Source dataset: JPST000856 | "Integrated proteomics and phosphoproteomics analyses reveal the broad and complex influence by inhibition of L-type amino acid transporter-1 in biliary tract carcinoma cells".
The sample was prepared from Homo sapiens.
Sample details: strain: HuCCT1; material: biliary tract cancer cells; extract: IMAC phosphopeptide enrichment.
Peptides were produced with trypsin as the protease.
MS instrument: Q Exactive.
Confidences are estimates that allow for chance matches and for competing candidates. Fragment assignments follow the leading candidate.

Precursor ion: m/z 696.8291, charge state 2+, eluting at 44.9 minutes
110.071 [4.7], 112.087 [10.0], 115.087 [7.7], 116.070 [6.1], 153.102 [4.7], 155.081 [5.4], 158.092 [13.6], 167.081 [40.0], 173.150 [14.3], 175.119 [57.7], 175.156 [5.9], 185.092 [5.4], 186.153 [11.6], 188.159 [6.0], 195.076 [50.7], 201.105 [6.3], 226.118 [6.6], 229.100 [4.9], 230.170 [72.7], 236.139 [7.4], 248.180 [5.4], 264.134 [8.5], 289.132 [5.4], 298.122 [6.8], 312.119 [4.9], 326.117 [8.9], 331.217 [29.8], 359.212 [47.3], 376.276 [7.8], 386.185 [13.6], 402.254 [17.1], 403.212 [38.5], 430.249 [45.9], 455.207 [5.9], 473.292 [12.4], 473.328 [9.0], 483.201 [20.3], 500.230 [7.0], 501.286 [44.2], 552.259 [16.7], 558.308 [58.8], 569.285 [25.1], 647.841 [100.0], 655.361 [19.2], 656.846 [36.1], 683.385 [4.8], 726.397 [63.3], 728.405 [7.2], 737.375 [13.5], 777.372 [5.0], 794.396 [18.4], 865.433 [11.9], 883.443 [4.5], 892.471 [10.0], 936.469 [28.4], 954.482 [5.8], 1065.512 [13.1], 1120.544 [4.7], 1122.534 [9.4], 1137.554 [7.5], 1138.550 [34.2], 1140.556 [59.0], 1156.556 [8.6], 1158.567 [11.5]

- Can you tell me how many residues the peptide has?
  Residue count: 11.

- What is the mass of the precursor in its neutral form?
  1391.644 Da, found by subtracting 1.00728 from the m/z and multiplying the difference by 2.

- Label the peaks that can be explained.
  y1 (175.119); y3 (403.212); b1 (359.212); b2 (430.249); b3 (501.286); b4 (558.308); b5 (655.361); b6 (726.397); y1-NH3 (158.092); y2-NH3 (289.132); y3-NH3 (386.185); y5-H3PO4 (569.285); y7-H3PO4 (737.375); y8-H3PO4 (794.396); y9-H3PO4 (865.433); y10-H3PO4 (936.469); b8-H3PO4 (892.471); a1 (331.217); a2 (402.254); a3 (473.292); parent-H3PO4++ (647.841); internal-GP (155.081); internal-PM-CO (201.105); internal-AGP (226.118); internal-PM (229.100); Imm-R-NH3 (112.087); whole tag (230.170)

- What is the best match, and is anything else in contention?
  - [TMT6plex]-EAAGPAPS[Phospho]PMR - firm